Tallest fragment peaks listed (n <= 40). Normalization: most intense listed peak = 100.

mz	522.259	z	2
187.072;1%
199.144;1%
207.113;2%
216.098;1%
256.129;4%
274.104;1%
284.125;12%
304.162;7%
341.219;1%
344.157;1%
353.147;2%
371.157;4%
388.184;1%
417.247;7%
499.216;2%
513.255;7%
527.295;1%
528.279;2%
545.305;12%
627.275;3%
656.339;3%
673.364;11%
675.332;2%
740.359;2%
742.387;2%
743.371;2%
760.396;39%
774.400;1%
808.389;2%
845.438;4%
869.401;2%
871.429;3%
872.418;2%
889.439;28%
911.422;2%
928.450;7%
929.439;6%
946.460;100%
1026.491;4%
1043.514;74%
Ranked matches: {"PGESQQIER": "99%"}
Modified residues: none | Calculated mass: 1042.5043 Da | Backbone bonds with an ion: 8 of 8 | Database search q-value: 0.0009 | Precursor neutral mass: 1042.503 Da | Residues whose order the peaks leave open: none
Interpreted peaks:
187.072,int(GE)
216.098,int(SQ)
256.129,a(3)
274.104,int(GES)
284.125,b(3)
304.162,y(2)
344.157,int(SQQ)
353.147,b(4)-H2O
371.157,b(4)
417.247,y(3)
499.216,b(5)
513.255,precursor-H2O++
527.295,y(4)-H2O
528.279,y(4)-NH3
545.305,y(4)
627.275,b(6)
656.339,y(5)-NH3
673.364,y(5)
740.359,b(7)
742.387,y(6)-H2O
743.371,y(6)-NH3
760.396,y(6)
869.401,b(8)
871.429,y(7)-H2O
872.418,y(7)-NH3
889.439,y(7)
928.450,y(8)-H2O
929.439,y(8)-NH3
946.460,y(8)
1043.514,precursor

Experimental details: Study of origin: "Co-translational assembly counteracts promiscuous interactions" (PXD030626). Taxonomy: Saccharomyces cerevisiae. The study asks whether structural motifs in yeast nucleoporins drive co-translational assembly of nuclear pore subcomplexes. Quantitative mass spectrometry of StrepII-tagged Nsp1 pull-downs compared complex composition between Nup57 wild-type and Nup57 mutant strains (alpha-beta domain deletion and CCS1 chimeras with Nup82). Recorded for this sample: material: affinity pull-down eluate. The digest was prepared with trypsin. Spectra from Orbitrap Fusion Lumos. Note that fragments of known charge are reported as if singly charged.